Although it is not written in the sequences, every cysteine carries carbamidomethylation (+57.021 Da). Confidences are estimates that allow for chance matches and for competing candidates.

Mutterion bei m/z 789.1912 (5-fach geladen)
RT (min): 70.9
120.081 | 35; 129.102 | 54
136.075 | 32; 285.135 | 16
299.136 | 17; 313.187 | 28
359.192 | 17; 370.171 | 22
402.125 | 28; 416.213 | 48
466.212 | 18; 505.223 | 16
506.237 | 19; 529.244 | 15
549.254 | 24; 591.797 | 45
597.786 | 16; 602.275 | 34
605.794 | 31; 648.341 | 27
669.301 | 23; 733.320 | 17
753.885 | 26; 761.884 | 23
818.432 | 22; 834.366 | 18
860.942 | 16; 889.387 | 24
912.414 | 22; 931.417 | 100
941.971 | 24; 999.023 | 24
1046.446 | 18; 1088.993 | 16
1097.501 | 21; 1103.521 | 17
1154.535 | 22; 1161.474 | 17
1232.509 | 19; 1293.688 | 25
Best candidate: YRGEYKDNALLAQLIQDKLDAYKADDPTMGEGPDK
Match confidence: 90%
PTMs: none | Calculated monoisotopic mass: 3940.9153 Da | Error: +1.1 ppm | Cleavages seen: 16 of 34 | Species: Homo sapiens | Order taken from the database: Y1-E4, K6-D7, N8-A9, L11-Q13, I15-K23, G30-E31, P33-K35
Peak assignments:
120.081 | 35 ?; 129.102 | 54 y1-H2O
136.075 | 32 imm(Y); 285.135 | 16 ?
299.136 | 17 ?; 313.187 | 28 LAQ internal
359.192 | 17 y3; 370.171 | 22 ?
402.125 | 28 ?; 416.213 | 48 y4
466.212 | 18 y9++; 505.223 | 16 b8-NH3++
506.237 | 19 b4; 529.244 | 15 ?
549.254 | 24 b9++; 591.797 | 45 ?
597.786 | 16 ?; 602.275 | 34 y6
605.794 | 31 b10++; 648.341 | 27 ?
669.301 | 23 b5; 733.320 | 17 y7
753.885 | 26 ?; 761.884 | 23 b13++
818.432 | 22 b14++; 834.366 | 18 y8
860.942 | 16 ?; 889.387 | 24 ?
912.414 | 22 b7; 931.417 | 100 y9
941.971 | 24 ?; 999.023 | 24 ?
1046.446 | 18 y10; 1088.993 | 16 y20-NH3++
1097.501 | 21 b9; 1103.521 | 17 ?
1154.535 | 22 ?; 1161.474 | 17 y11
1232.509 | 19 y12; 1293.688 | 25 ?

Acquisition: The sample comes from Homo sapiens. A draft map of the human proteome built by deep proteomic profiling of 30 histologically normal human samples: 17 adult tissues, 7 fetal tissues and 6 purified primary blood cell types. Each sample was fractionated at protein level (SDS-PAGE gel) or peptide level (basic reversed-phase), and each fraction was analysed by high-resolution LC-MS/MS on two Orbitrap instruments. Proteins were digested with trypsin. The data were collected using HCD fragmentation.